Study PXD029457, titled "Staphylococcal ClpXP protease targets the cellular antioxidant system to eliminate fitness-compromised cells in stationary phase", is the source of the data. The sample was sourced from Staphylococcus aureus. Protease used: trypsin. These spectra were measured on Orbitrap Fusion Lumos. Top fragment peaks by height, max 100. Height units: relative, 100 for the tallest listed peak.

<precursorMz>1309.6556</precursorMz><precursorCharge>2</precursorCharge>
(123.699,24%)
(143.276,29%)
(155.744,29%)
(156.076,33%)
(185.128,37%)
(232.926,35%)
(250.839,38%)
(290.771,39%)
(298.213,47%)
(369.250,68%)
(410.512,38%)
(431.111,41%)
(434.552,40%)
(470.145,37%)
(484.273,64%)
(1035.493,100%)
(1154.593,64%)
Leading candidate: LAIALDLDETVLDNSPYQGYASIH
Reliability: 60%
Next best: nothing close
Measured neutral mass: 2617.297 Da
Fragment assignments:
- 156.076: y1+
- 1035.493: y9+
- 185.128: b2+
- 298.213: b3+
- 369.250: b4+